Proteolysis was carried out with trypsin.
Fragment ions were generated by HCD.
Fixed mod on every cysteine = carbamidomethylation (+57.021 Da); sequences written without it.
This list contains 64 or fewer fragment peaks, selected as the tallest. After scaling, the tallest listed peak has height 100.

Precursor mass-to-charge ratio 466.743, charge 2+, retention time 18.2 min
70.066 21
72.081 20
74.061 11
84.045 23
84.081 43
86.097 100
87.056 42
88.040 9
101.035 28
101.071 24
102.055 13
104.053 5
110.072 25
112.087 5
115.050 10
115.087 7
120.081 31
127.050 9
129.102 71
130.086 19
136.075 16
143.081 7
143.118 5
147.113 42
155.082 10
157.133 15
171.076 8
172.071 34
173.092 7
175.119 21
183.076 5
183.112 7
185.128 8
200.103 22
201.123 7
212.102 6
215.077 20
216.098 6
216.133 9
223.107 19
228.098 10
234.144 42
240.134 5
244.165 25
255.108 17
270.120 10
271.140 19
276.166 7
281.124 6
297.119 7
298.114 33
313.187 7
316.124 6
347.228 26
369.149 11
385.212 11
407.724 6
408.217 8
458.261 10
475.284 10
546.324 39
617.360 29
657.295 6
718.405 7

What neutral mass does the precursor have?
Evaluating 2 × (m/z − 1.00728) gives 931.471 Da.

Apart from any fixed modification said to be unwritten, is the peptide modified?
Yes. Modification(s): carbamylation on the N-terminus.

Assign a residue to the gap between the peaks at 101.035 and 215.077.
The observed gap, 114.042, agrees with the residue mass of asparagine (N), 114.043.

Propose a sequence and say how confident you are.
(carb)-GNTAAQLSK [99%]

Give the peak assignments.
74.06 immonium T | 84.05 immonium Q-17 | 84.08 immonium K-17 | 86.10 immonium L/I | 87.06 immonium N | 101.04 b1 | 101.07 immonium Q | 129.10 y1-18 | 130.09 y1-17 | 147.11 y1 | 215.08 b2 | 216.13 y2-18 | 234.14 y2 | 271.14 int. AAQ | 298.11 b3-18 | 313.19 int. AQL | 316.12 b3 | 347.23 y3 | 369.15 b4-18 | 407.72 y8-18^2+ | 408.22 y8-17^2+ | 458.26 y4-17 | 475.28 y4 | 546.32 y5 | 617.36 y6 | 718.41 y7